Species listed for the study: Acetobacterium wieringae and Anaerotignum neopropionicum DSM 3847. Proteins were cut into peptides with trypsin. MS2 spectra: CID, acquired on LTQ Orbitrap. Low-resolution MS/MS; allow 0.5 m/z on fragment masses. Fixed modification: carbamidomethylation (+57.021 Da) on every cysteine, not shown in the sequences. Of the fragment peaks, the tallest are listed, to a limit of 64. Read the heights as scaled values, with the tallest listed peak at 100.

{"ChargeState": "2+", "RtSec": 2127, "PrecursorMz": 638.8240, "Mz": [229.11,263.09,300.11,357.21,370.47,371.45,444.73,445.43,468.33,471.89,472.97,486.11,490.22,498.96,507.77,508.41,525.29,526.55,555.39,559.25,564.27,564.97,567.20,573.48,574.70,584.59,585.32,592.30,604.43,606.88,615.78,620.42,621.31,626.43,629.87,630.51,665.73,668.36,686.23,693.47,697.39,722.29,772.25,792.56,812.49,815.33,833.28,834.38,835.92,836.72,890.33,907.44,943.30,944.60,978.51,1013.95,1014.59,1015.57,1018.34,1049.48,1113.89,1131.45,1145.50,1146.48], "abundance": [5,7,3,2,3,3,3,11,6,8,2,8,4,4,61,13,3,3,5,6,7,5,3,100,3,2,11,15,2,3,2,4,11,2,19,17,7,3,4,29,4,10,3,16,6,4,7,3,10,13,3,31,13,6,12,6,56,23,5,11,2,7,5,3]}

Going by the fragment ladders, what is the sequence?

The neutral mass of the precursor (m/z 638.8240, 2+) is 1275.633 Da.

b ladder, read from the N-terminal end, beginning with a proton (1.007):
b? 468.33: +467.32 = a gap of unknown composition
b? 555.39: +87.06 = S
b? 626.43: +71.04 = A
b? 697.39: +70.96 = A
b? 812.49: +115.10 = D
b? 943.30: +130.81 = M
b? 1014.59: +71.29 = A
b? 1145.50: +130.91 = M
End of the b ladder to MH+ - H2O: 113.13 = L/I

These steps get as far as <gap 467.32>SAADMAML, leaving the gaps open. I and L are not distinguished.

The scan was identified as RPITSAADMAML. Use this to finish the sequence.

RPIT accounts for the 467.32 gap (calc. 467.286).
The whole peptide comes to 1275.632 Da, against 1275.633 measured.

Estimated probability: 99%
Annotation: 263.09 is y2+ | 468.33 is b4+ | 507.77 is b10++ | 555.39 is b5+ | 573.48 is b11++ | 626.43 is b6+ | 629.87 is precursor-H2O++ | 697.39 is b7+ | 722.29 is y7+ | 812.49 is b8+ | 943.30 is b9+ | 1014.59 is b10+ | 1015.57 is b10+ isotope | 1145.50 is b11+ | 1146.48 is b11+ isotope